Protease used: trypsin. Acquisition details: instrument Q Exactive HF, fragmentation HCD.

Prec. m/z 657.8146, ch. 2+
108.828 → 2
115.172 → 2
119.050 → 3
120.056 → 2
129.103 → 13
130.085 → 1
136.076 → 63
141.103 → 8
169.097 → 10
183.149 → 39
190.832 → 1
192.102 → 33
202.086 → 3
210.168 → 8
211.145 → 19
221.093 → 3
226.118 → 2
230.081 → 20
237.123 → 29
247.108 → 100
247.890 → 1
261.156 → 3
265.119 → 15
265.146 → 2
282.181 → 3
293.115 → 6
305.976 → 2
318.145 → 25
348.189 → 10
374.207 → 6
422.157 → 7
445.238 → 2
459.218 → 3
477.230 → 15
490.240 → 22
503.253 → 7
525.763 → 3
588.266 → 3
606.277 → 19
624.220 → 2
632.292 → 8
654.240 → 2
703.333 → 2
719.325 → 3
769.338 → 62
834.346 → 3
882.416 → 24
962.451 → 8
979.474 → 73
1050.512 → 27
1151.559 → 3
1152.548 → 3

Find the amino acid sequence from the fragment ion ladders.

Neutral mass 1313.615 Da (precursor m/z 657.8146, 2+).

The y series goes from the C-terminus, and its starting value is water plus a proton (19.018):
y2 261.156: +242.138 = perhaps E + L/I, or K + N (order unknown)
y3 348.189: +87.033 = S
y4 477.230: +129.041 = E
y5 606.277: +129.047 = E
y6 769.338: +163.061 = Y
y7 882.416: +113.078 = L/I
y8 979.474: +97.058 = P
y9 1050.512: +71.038 = A
y10 1151.559: +101.047 = T
From: last y ion; to: whole peptide (MH+); difference: 163.06 = Y

That gives YTAPLYEES[242.138 Da]; these steps do not settle the rest. Any L could be I.

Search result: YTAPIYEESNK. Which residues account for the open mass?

Gap 242.138 -> NK (242.138)
The whole peptide comes to 1313.614 Da, against 1313.615 measured.

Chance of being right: 99%
Fragment annotation:
* 129.103 = y1-H2O
* 130.085 = y1-NH3
* 136.076 = imm. Y
* 141.103 = AP-CO internal
* 169.097 = AP internal
* 183.149 = PI-CO internal
* 211.145 = PI internal
* 237.123 = a2
* 247.108 = b2-H2O
* 261.156 = y2
* 265.119 = b2
* 282.181 = API internal
* 293.115 = YE internal
* 318.145 = b3-H2O
* 348.189 = y3
* 374.207 = PIY internal
* 422.157 = YEE internal
* 459.218 = y4-H2O
* 477.230 = y4
* 490.240 = y8(2+)
* 503.253 = PIYE internal
* 525.763 = y9(2+)
* 588.266 = y5-H2O
* 606.277 = y5
* 632.292 = PIYEE internal
* 719.325 = PIYEES internal
* 769.338 = y6
* 882.416 = y7
* 962.451 = y8-NH3
* 979.474 = y8
* 1050.512 = y9
* 1151.559 = y10